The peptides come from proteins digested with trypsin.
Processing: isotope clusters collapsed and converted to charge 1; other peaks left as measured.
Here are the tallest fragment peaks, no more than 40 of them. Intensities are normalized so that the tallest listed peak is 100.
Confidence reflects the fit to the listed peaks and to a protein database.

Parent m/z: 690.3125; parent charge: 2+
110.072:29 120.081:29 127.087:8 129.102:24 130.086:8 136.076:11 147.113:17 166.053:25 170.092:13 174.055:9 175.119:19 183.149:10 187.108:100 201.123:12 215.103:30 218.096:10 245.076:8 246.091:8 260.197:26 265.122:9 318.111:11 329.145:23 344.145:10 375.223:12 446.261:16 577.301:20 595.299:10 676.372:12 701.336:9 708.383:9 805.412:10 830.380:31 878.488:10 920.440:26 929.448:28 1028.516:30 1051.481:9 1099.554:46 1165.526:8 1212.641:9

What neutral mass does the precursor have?
Take the m/z, subtract 1.00728, multiply what remains by 2, and you get 1378.610 Da.

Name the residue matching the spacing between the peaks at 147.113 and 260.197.
It works out to 113.084, which fits leucine or isoleucine (L/I) (residue mass 113.084).

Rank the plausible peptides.
  DVNMDEVMADLK, near certain, 99%

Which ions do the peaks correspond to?
y1-18 129.102; y1-17 130.086; y1 147.113; a2 187.108; b2 215.103; internal NM-28 218.096; internal DE 245.076; internal NM 246.091; y2 260.197; internal MAD 318.111; b3 329.145; internal DEV 344.145; y3 375.223; y4 446.261; y5 577.301; y6 676.372; y7 805.412; y8 920.440; y9 1051.481; y10 1165.526

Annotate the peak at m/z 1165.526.
mz=1165.526; ion=y10; description=the last 10 residues (NMDEVMADLK), charge 1+

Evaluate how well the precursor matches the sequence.
The mass error is -0.3 ppm, as the calculated m/z is 690.3127.

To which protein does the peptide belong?
Protein lethal(2)k10201 (LOC118274619, A0A9R0EPA4, Spodoptera frugiperda), residues 216 to 227 (other genes whose proteins hold it: 1).